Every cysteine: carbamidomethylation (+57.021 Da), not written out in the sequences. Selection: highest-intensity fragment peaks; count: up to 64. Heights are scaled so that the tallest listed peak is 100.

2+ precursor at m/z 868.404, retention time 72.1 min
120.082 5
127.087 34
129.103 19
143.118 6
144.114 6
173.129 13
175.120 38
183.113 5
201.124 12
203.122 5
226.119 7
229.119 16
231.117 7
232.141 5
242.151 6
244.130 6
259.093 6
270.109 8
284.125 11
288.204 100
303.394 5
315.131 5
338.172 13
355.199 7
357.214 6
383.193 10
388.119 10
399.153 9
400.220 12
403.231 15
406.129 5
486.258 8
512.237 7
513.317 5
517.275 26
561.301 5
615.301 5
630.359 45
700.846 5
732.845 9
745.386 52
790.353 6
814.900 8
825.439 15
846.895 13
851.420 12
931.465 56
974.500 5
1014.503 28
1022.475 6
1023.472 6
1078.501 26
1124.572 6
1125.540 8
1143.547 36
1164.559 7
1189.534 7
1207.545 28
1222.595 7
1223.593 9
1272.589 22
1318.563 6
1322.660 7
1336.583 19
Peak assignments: 175.120 y1; 288.204 y2; 403.231 y3; 517.275 y4; 630.359 y5; 745.386 y6; 931.465 y7; 1078.501 y8; 1207.545 y9; 1336.583 y10; 229.119 b2; 400.220 b3; 1014.503 y8-CH4SO; 1143.547 y9-CH4SO; 1189.534 y9-H2O; 1272.589 y10-CH4SO; 383.193 b3-NH3; 512.237 b4-NH3; 201.124 a2; 259.093 internal EE; 388.119 internal EEM[Oxidation]-H2O; 406.129 internal EEM[Oxidation]
Possible peptides:
* IDK[Carbamyl]EEM[Oxidation]WDLNDLR (0.85)
Chemical formula: C73H114N20O27S
Calculated mass: 1734.7883 Da
Intensity explained: 62%
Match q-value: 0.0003
From protein: Acetyl-CoA decarbonylase/synthase complex subunit alpha (cdhA, A0A2L1C7U5)
Organism: Methanococcus maripaludis

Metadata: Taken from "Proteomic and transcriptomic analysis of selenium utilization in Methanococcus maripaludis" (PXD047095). The biological material was derived from Methanococcus maripaludis. The study asks which genes and proteins of the methanogenic archaeon Methanococcus maripaludis respond to selenium supply. Five replicate cultures grown with selenite (culture 0) were serially passaged eight times in selenium-free medium (cultures 1 to 8), and the proteome and transcriptome of selenium-adequate and selenium-depleted cells were compared. Selenium sources and putative transporter mutants were further tested with a reporter strain. Conditions of this sample: strain: JJ (DSM 2067); genome: CP026606; material: cells; medium: McSe medium. The proteins were cleaved with trypsin. Spectra from Q Exactive, fragmentation method HCD.